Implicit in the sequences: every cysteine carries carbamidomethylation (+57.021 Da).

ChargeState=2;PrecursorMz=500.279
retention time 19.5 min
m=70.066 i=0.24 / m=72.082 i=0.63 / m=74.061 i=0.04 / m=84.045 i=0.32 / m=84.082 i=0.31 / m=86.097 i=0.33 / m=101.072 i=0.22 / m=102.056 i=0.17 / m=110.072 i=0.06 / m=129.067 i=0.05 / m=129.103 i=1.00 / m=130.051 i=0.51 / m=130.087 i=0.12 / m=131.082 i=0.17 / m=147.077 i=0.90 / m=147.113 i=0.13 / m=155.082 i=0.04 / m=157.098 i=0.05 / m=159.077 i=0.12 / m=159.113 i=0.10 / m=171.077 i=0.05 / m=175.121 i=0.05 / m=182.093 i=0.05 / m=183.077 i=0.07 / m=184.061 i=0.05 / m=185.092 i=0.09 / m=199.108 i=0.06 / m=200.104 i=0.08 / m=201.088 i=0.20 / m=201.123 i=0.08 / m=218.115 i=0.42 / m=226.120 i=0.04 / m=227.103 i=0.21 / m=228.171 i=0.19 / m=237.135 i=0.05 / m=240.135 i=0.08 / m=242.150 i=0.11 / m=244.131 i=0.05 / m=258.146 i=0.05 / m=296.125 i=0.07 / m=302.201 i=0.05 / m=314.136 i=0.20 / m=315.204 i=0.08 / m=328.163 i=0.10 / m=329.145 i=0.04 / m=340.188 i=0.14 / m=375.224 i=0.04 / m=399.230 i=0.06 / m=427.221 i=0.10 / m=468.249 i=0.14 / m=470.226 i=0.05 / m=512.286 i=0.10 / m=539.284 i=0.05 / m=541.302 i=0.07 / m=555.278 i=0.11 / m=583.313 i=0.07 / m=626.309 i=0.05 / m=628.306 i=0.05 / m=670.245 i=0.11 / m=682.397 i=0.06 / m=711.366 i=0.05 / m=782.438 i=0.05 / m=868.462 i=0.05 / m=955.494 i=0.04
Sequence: VKSPELQAQ
Probability correct: 0.98
Elemental formula: C43H74N12O15
Specificity: one end was not made by the enzyme
Residues the ladder does not order: V1-K2, P4-E5, L6-Q7
Peak assignments:
  147.08 y1
  72.08 imm. V
  130.05 y1-NH3
  218.12 y2
  86.10 imm. L/I
  84.05 imm. E-H2O
  84.08 imm. K-NH3
  70.07 imm. P
  101.07 imm. Q
  314.14 int. SPE
  201.09 y2-NH3
  228.17 b2
  102.06 imm. E
  340.19 int. PEL
  468.25 int. PELQ
  328.16 y3-H2O
  427.22 int. SPEL
  315.20 b3
  200.10 y2-H2O
  296.13 int. SPE-H2O
  541.30 b5
  129.07 y1-H2O
  782.44 b7
  539.28 int. PELQA
  329.15 y3-NH3

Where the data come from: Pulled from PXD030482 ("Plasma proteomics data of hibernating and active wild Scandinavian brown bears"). organism=Ursus arctos arctos. Sample conditions: material: blood plasma (EDTA); extract: 50K MWCO filter permeate. The protease used was trypsin. Peptides were fragmented with HCD and the spectra were recorded on Q Exactive HF.